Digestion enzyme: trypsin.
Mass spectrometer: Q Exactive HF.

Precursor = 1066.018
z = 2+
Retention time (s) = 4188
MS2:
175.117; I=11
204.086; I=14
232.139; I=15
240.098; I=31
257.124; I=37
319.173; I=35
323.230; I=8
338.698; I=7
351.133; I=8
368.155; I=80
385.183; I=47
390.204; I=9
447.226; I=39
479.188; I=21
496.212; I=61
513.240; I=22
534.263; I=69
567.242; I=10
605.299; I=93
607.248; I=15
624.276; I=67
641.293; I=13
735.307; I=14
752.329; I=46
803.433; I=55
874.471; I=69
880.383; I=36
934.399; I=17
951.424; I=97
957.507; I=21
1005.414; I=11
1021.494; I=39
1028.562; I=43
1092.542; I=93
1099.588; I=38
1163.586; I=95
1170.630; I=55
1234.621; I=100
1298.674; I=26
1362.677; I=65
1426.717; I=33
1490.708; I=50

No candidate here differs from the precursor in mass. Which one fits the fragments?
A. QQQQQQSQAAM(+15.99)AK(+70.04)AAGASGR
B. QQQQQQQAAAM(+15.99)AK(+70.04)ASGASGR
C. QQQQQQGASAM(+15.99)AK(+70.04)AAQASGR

B, peptide QQQQQQQAAAM(+15.99)AK(+70.04)ASGASGR.

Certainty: 90%
Explained peaks: 175.117 y1, 232.139 y2, 240.098 b2-NH3, 257.124 b2, 319.173 y3, 368.155 b3-NH3, 385.183 b3, 390.204 y4, 447.226 y5, 496.212 b4-NH3, 513.240 b4, 534.263 y6, 605.299 y7, 624.276 b5-NH3, 641.293 b5, 752.329 b6-NH3, 803.433 y8, 874.471 y9, 880.383 b7-NH3, 951.424 b8-NH3, 957.507 y10-CH4SO, 1021.494 y10, 1092.542 y11, 1099.588 y12-CH4SO, 1163.586 y12, 1234.621 y13, 1298.674 y14-CH4SO, 1362.677 y14